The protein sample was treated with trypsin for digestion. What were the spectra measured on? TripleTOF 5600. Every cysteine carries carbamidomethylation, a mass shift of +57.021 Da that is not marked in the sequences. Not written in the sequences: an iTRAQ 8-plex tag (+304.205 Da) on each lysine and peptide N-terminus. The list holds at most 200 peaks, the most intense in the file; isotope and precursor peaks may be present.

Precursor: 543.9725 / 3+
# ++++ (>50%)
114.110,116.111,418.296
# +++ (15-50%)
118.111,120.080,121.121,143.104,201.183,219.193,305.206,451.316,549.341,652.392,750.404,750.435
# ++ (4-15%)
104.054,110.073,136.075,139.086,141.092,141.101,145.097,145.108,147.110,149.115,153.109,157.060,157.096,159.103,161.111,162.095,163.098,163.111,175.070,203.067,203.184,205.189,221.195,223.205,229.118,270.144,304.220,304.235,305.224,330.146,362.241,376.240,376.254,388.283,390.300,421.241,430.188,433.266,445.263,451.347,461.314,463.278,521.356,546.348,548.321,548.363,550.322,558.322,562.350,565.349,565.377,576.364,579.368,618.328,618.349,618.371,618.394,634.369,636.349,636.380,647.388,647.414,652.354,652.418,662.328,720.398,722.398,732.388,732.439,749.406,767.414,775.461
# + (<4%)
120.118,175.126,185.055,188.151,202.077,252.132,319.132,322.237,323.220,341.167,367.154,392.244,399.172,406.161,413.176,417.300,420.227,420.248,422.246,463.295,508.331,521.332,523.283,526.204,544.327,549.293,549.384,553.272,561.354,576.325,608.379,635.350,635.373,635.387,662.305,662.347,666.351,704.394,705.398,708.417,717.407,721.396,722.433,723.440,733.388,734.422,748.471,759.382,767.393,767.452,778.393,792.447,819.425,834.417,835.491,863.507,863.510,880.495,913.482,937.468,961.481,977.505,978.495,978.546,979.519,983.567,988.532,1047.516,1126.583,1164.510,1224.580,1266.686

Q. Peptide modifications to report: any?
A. No reportable modification.

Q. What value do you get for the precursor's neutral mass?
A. It is 1628.896 Da, since (m/z − 1.00728) × 3 gives that value.

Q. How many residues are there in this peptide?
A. Residues: 9.

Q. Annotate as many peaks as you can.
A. y1 +K at 451.32, y2 +N at 565.35, y3 +S at 652.39, y4 +D at 767.41, y5 +L at 880.50, b1 +L at 418.30, b2 +M at 549.34, b3 +S at 636.38, b4 +N at 750.40, b5 +L at 863.51, y3-H2O at 634.37, y4-H2O at 749.41, y6-NH3 at 977.51, b3-H2O at 618.35, b4-H2O at 732.39, b6-NH3 at 961.48, a1 at 390.30, a2 at 521.33, a3 at 608.38, immonium M at 104.05, tag reporter at 114.11, tag reporter at 116.11, tag reporter at 118.11, tag reporter at 120.12, tag reporter at 121.12, y3-H2O isotope at 635.37, b4-H2O isotope at 733.39

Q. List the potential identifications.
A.
#1 LMSNLDSNK (confidence 0.99)

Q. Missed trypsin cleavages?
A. None.

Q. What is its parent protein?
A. Protein S100 (S100A4, A0ABI7WR36), residues 90 to 98.